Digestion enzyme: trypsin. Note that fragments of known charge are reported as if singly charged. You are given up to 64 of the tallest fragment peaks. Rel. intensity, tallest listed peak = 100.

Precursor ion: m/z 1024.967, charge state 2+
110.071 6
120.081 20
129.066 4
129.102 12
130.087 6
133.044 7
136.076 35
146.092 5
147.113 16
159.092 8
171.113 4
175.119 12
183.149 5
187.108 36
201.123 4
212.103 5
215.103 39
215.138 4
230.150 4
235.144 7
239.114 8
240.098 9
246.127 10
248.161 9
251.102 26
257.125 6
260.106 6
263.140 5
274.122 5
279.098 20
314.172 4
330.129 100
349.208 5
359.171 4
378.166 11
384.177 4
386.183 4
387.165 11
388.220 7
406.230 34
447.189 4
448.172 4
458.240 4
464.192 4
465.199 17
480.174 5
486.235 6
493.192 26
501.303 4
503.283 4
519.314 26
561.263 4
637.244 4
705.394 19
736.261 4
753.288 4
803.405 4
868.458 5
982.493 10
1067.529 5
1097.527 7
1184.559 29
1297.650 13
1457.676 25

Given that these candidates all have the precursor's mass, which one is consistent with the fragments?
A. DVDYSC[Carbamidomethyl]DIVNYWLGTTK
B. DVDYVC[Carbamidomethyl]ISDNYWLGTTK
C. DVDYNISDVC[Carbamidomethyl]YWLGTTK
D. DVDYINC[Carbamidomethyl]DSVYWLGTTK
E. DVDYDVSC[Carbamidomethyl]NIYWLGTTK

Option B: DVDYVC[Carbamidomethyl]ISDNYWLGTTK.

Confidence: 99%
Peak identities:
129.10: y1-H2O
130.09: y1-NH3
133.04: C(cam) immonium
136.08: Y immonium
147.11: y1
159.09: W immonium
171.11: int LG
187.11: a2
201.12: int IS
215.10: b2
230.15: y2-H2O
235.14: int YV-CO
246.13: int C[Carbamidomethyl]I-CO
248.16: y2
251.10: int DY-CO
260.11: int VC[Carbamidomethyl]
263.14: int YV
274.12: int C[Carbamidomethyl]I
279.10: int DY
330.13: b3
349.21: y3
378.17: int VDY
388.22: y4-H2O
406.23: y4
458.24: int WLGT
464.19: int NYW
465.20: a4
480.17: int SDNY
493.19: b4
501.30: y5-H2O
519.31: y5
705.39: y6
868.46: y7
982.49: y8
1097.53: y9
1184.56: y10
1297.65: y11
1457.68: y12